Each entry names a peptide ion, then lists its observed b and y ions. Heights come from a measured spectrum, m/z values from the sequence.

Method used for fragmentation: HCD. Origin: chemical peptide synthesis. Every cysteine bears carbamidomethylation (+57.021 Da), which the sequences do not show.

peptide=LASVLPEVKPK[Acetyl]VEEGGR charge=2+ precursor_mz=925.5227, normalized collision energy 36
175.12	40	y1
185.13	140	b2
272.16	240	b3
289.16	40	y3
371.23	100	b4
418.20	50	y4
457.24	70	y8^2
547.25	30	y5
646.32	20	y6
683.87	140	y12^2
913.47	579	y8
1041.57	180	y9
1140.64	120	y10
1269.68	30	y11
1366.73	999	y12
1479.82	110	y13

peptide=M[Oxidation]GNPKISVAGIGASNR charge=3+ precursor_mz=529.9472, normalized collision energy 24
175.12	10	y1
205.06	40	b2
309.17	70	y6^2
319.11	40	b3
337.68	30	y7^2
373.20	20	y8^2
376.19	70	y3
422.22	20	b8^2
447.23	140	y4
457.74	50	b9^2
486.25	140	b10^2
504.25	999	y5
542.79	40	b11^2
571.31	30	b12^2
617.34	90	y6
635.37	50	y13^2
657.34	30	b6
674.36	280	y7
744.37	70	b7
745.40	120	y8
843.44	130	b8
914.48	80	b9
971.50	370	b10

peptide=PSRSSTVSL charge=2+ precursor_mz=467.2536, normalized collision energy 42
132.10	797	y1
185.09	30	b2
219.13	807	y2
258.13	40	b5^2
308.66	61	b6^2
341.19	121	b3
428.23	30	b4
515.26	151	b5
616.30	999	b6
715.37	252	b7
802.41	71	b8
836.45	61	y8

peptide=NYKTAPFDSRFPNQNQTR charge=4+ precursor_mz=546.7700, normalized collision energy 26
136.07	160	immonium Y
175.12	40	y1
276.17	110	y2
289.65	80	b5^2
323.67	30	y5^2
338.18	250	b6^2
404.23	180	y3
406.21	60	b3
411.71	30	b7^2
443.22	80	b11^3
469.22	40	b8^2
502.75	40	y8^2
507.26	60	b4
518.27	300	y4
536.26	360	y13^3
578.29	559	b5
590.79	70	b10^2
594.28	30	b15^3
624.32	450	y10^2
636.97	50	b16^3
646.33	110	y5
664.33	190	b11^2
675.35	150	b6
681.83	999	y11^2
690.68	60	y17^3
755.36	370	y12^2
769.87	150	b13^2
803.89	260	y13^2
822.41	50	b7
833.90	60	b14^2

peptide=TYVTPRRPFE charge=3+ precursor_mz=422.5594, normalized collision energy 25
265.12	40	b2
401.22	10	y6^2
451.75	70	y7^2
501.28	999	y8^2
582.81	450	y9^2

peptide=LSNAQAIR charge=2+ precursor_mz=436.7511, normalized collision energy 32
175.12	200	y1
201.12	200	b2
359.24	230	y3
386.20	50	b4
487.30	330	y4
558.34	380	y5
672.38	759	y6
759.41	999	y7

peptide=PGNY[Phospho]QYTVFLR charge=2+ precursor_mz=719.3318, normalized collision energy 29
155.08	180	b2
175.12	420	y1
269.12	260	b3
288.20	270	y2
435.27	999	y3
512.15	380	b4
534.34	390	y4
635.39	669	y5
640.21	190	b5
642.29	130	y9^2
670.81	180	y10^2
798.45	669	y6
803.28	180	b6
904.32	40	b7
926.51	490	y7
1003.39	220	b8
1150.46	160	b9
1169.54	330	y8
1263.54	70	b10
1283.58	240	y9
1340.60	440	y10

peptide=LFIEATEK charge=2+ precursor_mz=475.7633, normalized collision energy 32
147.11	60	y1
261.16	320	b2
276.16	90	y2
345.69	10	y6^2
377.20	160	y3
419.22	10	y7^2
448.24	250	y4
577.28	410	y5
690.37	999	y6
837.44	390	y7

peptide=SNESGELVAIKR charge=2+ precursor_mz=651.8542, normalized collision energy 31
175.12	250	y1
202.08	769	b2
303.21	230	y2
331.12	340	b3
416.30	130	y3
418.16	70	b4
443.28	50	y8^2
475.18	30	b5
486.80	160	y9^2
487.34	549	y4
551.32	250	y10^2
586.40	500	y5
604.22	80	b6
608.34	120	y11^2
699.49	559	y6
717.30	40	b7
816.37	30	b8
828.53	250	y7
885.55	829	y8
887.41	40	b9
972.58	999	y9
1101.63	450	y10

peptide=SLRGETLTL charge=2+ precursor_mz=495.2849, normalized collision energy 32
132.10	430	y1
201.12	70	b2
233.15	649	y2
322.67	30	b6^2
357.22	60	b3
379.21	10	b7^2
414.25	10	b4
429.74	180	b8^2
543.29	200	b5
644.34	689	b6
757.42	999	b7
789.45	60	y7
858.47	340	b8

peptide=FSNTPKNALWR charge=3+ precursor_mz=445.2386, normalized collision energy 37
175.12	490	y1
235.11	80	b2
273.16	50	y4^2
338.18	30	b6^2
361.20	330	y2
394.23	120	y6^2
442.76	370	y7^2
450.20	30	b4
474.28	250	y3
493.28	50	y8^2
545.32	430	y4
593.82	70	y10^2
659.36	999	y5
787.46	390	y6
789.39	20	b7
884.51	959	y7
985.56	70	y8

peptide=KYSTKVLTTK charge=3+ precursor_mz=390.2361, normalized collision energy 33
147.11	764	y1
175.11	88	y3^2
248.16	940	y2
292.17	118	b2
349.21	999	y3
354.21	29	b6^2
379.20	59	b3
395.76	59	y7^2
439.27	235	y8^2
462.29	940	y4
480.25	206	b4
511.80	59	b9^2
520.80	147	y9^2
561.36	500	y5
608.34	235	b5
689.46	147	y6
707.41	29	b6
790.50	88	y7
877.54	118	y8

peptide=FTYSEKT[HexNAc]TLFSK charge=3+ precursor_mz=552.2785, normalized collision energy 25
147.11	100	y1
234.14	270	y2
249.12	689	b2
381.21	160	y3
412.19	20	b3
494.30	70	y4
499.22	20	b4
514.29	20	y7^2
578.81	20	y8^2
595.34	50	y5
622.32	130	y9^2
628.26	50	b5
703.86	999	y10^2
711.35	10	b10^2
754.38	340	y11^2
756.36	20	b6

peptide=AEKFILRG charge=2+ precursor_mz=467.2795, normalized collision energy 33
201.09	70	b2
232.14	40	y2
345.22	130	y3
367.24	190	y6^2
431.76	10	y7^2
458.31	420	y4
476.25	70	b4
589.33	20	b5
605.38	999	y5
733.47	390	y6
862.51	40	y7